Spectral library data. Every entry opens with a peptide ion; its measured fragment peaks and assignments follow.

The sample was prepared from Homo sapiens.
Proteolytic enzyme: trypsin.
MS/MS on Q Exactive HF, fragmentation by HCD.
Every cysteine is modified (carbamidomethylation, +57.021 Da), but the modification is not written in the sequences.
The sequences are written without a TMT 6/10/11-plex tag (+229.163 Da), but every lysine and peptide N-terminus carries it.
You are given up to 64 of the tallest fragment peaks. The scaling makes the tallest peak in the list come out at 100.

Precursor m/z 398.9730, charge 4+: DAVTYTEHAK
110.072	63.2 "imm(H)"
119.049	4.1
136.076	34.9 "imm(Y)"
156.077	7.9
173.150	2.4
174.091	3.6
176.082	2.1
181.108	3.9 "internal HA-28"
192.102	10.7
193.097	2.2
202.086	4.9
203.103	4.0 "internal TE-28"
208.744	5.1
209.103	7.6 "internal HA"
219.113	2.1
221.103	7.3
228.113	2.3
230.081	2.2
230.170	26.6 "intact tag"
230.176	2.5
231.097	2.0 "internal TE"
237.123	36.3 "internal TY-28"
247.108	6.5 "internal TY-18"
247.197	2.2
249.098	9.2 "internal EH-18"
265.118	6.5 "internal TY"
267.109	5.6 "internal EH"
273.212	15.8
292.188	2.2
292.689	40.0 "y3^2"
306.119	2.1
344.193	4.1
345.197	95.3 "b1"
348.155	4.9
348.205	8.2 "y4-18^2"
350.145	3.2 "internal TEH-18"
357.210	2.4 "y4^2"
367.208	3.3
368.156	4.0 "internal TEH"
376.275	44.7 "y1"
387.236	2.0
388.239	50.7 "a2"
407.734	5.3 "y5^2"
414.291	3.1
415.231	3.4
416.234	100.0 "b2"
430.253	2.0
446.309	2.9
447.312	90.4 "y2"
459.276	10.2
487.307	10.8 "a3"
489.267	3.6 "y6^2"
502.319	5.6
515.302	25.0 "b3"
529.312	2.0
530.315	27.7
584.372	19.4 "y3"
598.339	4.1 "b4-18"
627.367	5.9
642.402	2.4
670.410	9.3
698.405	9.8
713.414	5.6 "y4"
814.462	2.9 "y5"
Confidence: secure, 99%

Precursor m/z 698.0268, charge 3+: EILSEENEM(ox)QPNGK
110.072	3.9
165.069	11.4
167.081	7.0
173.150	3.3
181.097	3.4
195.076	11.4
196.060	3.1
199.071	4.3 "internal SE-18"
208.108	3.4
209.092	4.4
212.103	12.1 "internal PN"
213.087	6.1
217.082	5.6 "internal SE"
226.082	11.4 "internal EN-18"
230.170	45.5 "intact tag"
241.082	3.6
244.093	7.3 "internal EN"
259.075	10.0 "internal EM(ox)-18"
273.212	2.8
276.101	8.8 "internal M(ox)Q"
277.085	4.2 "internal EM(ox)"
310.103	4.2
314.186	5.4 "y4-17^2"
322.700	6.7 "y4^2"
323.135	3.4
331.218	9.2 "a1"
338.098	4.7
346.124	2.9 "internal SEE"
359.212	38.3 "b1"
376.275	21.7 "y1"
377.724	6.8
433.297	38.5 "y2"
444.302	10.6 "a2"
472.297	47.3 "b2"
475.344	4.9
513.286	2.8
530.313	16.2 "y3-17"
547.340	35.0 "y3"
557.386	5.2 "a3"
558.308	12.9
585.381	52.5 "b3"
587.296	6.0
626.382	3.9 "y4-18"
627.365	8.2 "y4-17"
637.327	2.9
644.393	100.0 "y4"
654.402	12.4 "b4-18"
672.413	29.1 "b4"
754.442	3.9
755.422	16.3 "y5-17"
772.450	2.9 "y5"
773.460	9.5 "a5"
783.445	10.7 "b5-18"
801.455	35.6 "b5"
902.503	8.7 "a6"
912.487	3.2 "b6-18"
929.460	4.0
930.499	29.6 "b6"
1016.547	3.3 "a7"
1026.531	3.1 "b7-18"
1027.519	3.6 "b7-17"
1044.541	16.0 "b7"
1145.589	3.6 "a8"
1173.583	8.3 "b8"
Confidence: secure, 99%

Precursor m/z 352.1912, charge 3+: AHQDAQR
110.072	100.0 "imm(H)"
112.087	7.2 "imm(R-17)"
115.087	4.9
115.964	4.1
116.071	9.1
116.972	4.0
154.061	3.8
158.092	8.7 "y1-17"
159.076	4.6 "internal DA-28"
175.119	44.3 "y1"
176.160	3.9
181.061	5.0
187.071	4.1 "internal DA"
188.160	3.3
200.103	7.8 "internal AQ"
205.639	99.3
208.265	4.9
219.138	3.5
219.637	12.1 "b2^2"
223.996	27.1
226.082	3.6
226.119	3.6
227.066	3.1
227.103	3.0
228.150	11.8
230.170	51.3 "intact tag"
242.007	5.3
247.197	3.8
247.996	8.2
251.991	5.3
252.098	6.8
268.140	6.0
269.124	8.2
273.212	41.2 "a1"
283.666	3.1 "b3^2"
286.151	17.9 "y2-17"
296.674	7.9
297.119	4.1
298.103	3.7
300.148	3.9 "y5-18^2"
301.207	76.8 "b1"
303.177	9.6 "y2"
305.806	4.1
310.808	3.0
315.130	3.5 "internal QDA"
321.024	26.5
324.803	4.8
328.820	6.4
332.666	13.4 "b4-17^2"
339.177	3.5
340.161	4.4
341.179	8.2 "b4^2"
357.188	5.3 "y3-17"
360.164	7.5
368.185	3.1 "b5-17^2"
369.784	3.3
374.215	39.0 "y3"
410.271	19.2 "a2"
438.266	26.9 "b2"
472.215	3.6 "y4-17"
489.241	17.1 "y4"
590.290	3.7
600.273	13.5 "y5-17"
617.300	6.7 "y5"
Confidence: secure, 99%